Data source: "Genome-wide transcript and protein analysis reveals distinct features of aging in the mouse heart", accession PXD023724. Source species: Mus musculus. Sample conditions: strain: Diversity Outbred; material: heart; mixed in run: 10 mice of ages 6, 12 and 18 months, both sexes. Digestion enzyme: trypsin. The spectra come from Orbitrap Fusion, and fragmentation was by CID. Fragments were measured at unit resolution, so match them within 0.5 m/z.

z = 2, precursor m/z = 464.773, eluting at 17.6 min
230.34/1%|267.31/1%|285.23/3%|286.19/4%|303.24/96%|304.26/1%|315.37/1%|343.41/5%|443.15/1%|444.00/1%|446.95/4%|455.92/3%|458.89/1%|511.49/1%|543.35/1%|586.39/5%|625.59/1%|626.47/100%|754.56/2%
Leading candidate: [TMT6plex]-LGEPGAR, probability 45% or [TMT6plex]-APLDAGR, probability 15%
More than one peptide fits the precursor and some of the fragments.
Observed mass: 927.531 Da
Identified fragments, assuming the first:
285.23  y3-H2O
286.19  y3-NH3
303.24  y3
315.37  a1
343.41  b1
455.92  parent-H2O++
586.39  y6
626.47  b4